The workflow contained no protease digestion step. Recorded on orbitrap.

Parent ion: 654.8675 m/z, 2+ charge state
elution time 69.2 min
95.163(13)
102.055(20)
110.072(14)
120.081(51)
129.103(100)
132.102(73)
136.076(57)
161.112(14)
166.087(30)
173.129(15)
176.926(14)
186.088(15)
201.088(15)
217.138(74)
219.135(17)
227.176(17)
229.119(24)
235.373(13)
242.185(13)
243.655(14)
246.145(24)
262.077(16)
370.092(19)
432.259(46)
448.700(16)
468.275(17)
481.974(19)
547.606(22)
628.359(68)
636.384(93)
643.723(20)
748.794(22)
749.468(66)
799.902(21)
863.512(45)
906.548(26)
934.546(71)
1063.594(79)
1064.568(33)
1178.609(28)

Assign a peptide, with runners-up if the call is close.
1. APRPTIINAENL: secure

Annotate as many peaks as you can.
* 102.055 = imm E
* 132.102 = y1
* 229.119 = y2-17
* 246.145 = y2
* 432.259 = b8^2+
* 636.384 = b6
* 749.468 = b7
* 863.512 = b8
* 906.548 = a9
* 934.546 = b9
* 1063.594 = b10

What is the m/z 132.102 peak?
For m/z 132.102, the assignment is y1: the last residue (L), charge 1+.

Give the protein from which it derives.
Protein PRRC2B (PRRC2B, Q5JSZ5), residues 347 to 358.

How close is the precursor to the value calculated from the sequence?
The m/z calculates to 654.8672, so the error is +0.5 ppm.

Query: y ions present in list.
y1 and y2.